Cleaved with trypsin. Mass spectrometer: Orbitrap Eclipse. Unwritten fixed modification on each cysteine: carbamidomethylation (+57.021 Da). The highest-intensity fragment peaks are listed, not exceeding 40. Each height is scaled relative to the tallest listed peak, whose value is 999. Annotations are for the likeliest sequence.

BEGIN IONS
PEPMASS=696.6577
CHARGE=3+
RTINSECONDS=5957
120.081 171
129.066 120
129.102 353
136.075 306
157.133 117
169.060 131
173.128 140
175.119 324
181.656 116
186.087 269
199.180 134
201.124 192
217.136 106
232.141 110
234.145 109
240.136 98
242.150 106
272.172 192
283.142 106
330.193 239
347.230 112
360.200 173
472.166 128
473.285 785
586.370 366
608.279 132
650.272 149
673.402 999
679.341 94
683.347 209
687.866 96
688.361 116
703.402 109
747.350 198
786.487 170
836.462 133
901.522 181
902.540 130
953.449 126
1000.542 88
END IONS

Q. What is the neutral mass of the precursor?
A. 2086.951 Da, i.e. (m/z − 1.00728) × 3.

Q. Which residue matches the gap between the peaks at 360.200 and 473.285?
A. With a residue mass of 113.084, leucine or isoleucine (L/I) matches the gap of 113.085.

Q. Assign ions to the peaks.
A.
m/z 175.119: y(1)
m/z 232.141: y(2)
m/z 360.200: y(3)
m/z 473.285: y(4)
m/z 586.370: y(5)
m/z 673.402: y(6)
m/z 786.487: y(7)
m/z 901.522: y(8)
m/z 608.279: b(5)
m/z 157.133: a(2)
m/z 173.128: internal LS-CO
m/z 186.087: internal QG
m/z 201.124: internal LS
m/z 242.150: internal IQ
m/z 120.081: F immonium
m/z 136.075: Y immonium

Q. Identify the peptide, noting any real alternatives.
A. ALEM(+15.99)FYDDDADLSIIQGR [99%]

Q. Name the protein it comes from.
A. Ketol-acid reductoisomerase (NADP(+)) (ilvC, P9WKJ7), residues 2 to 19.

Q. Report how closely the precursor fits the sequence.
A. m/z calculated: 696.6579. Resulting error: -0.2 ppm.